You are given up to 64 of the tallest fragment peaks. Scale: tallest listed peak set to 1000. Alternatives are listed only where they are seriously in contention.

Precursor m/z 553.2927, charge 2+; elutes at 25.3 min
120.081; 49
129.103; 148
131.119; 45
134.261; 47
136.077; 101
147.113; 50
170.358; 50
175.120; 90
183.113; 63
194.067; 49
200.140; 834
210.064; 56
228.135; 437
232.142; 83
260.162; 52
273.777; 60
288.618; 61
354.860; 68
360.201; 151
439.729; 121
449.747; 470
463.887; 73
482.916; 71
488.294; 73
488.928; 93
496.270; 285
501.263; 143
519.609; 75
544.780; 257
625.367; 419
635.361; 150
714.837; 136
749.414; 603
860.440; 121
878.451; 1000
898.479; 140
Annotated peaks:
mz,ion
878.45,y_7
200.14,a_2
749.41,y_6
228.14,b_2
496.27,y_8^2+
544.78,precursor-NH3^2+
360.20,y_3
635.36,y_5
860.44,y_7-H2O
439.73,y_7^2+
175.12,y_1
232.14,y_2
488.29,y_4
120.08,Imm-F
Interpretation: NLENFKQGR
Confidence: high, 99%
Chemical formula: C47H76N16O15; Monoisotopic mass: 1104.5676 Da; Precursor mass error: +2.9 ppm; Matched intensity: 63%; Bond coverage: 8 of 8

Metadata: The sample was sourced from Homo sapiens. The sample: strain: MDA-MB-231 bone tropic 1833 subclone; material: conditioned medium (secretome); treatment: normoxia (21% oxygen); time: 24 h; medium: serum-free DMEM; method: label-free. Proteins were subjected to digestion with trypsin. Fragmentation = HCD.